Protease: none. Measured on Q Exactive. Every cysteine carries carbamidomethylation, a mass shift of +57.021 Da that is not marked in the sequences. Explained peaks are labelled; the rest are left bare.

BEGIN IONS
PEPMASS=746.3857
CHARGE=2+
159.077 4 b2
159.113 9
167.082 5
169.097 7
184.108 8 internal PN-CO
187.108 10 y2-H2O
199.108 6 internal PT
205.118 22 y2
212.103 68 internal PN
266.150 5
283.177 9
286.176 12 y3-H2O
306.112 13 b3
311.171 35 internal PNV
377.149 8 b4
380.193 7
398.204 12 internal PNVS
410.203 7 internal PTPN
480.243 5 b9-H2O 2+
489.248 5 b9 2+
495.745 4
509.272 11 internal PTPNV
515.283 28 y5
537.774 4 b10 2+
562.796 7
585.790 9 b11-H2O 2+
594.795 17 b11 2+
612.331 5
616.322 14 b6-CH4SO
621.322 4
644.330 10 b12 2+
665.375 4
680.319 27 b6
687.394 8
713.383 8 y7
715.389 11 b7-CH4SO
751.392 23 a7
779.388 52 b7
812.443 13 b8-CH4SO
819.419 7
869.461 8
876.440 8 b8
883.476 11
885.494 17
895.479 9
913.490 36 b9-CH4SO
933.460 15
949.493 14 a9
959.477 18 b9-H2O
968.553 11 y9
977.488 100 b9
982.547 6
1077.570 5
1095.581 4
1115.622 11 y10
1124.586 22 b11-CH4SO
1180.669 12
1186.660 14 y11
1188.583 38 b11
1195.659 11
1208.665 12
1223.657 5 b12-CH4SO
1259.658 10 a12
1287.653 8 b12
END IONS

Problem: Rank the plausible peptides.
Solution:
1. TGM[Oxidation]AFRVPTPNVSV, probability 99%